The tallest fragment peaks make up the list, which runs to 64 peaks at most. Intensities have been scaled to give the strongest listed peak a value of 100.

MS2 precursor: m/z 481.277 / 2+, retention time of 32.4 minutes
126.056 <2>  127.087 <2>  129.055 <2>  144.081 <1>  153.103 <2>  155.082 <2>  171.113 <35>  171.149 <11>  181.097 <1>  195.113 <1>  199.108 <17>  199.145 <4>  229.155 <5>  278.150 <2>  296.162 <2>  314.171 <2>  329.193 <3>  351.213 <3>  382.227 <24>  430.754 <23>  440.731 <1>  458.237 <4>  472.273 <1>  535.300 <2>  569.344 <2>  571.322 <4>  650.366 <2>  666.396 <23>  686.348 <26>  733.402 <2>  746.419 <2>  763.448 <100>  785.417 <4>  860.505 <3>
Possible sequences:
* TPPPRPSPL (0.98)
Calculated mass: 960.5393 Da; Taxon: Homo sapiens
Interpreted peaks: y2 at 229.16, y5 at 569.34, y6 at 666.40, y7 at 763.45, y7++ at 382.23, y8 at 860.51, y8++ at 430.75, b2 at 199.11, b3 at 296.16, b7 at 733.40, y7-NH3 at 746.42, b2-H2O at 181.10, b3-H2O at 278.15, a2 at 171.11, parent-H2O++ at 472.27, internal-PP at 195.11, internal-PPR at 351.21, internal-PPRPS at 535.30

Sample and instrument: Derived from Homo sapiens. Fragmentation by HCD.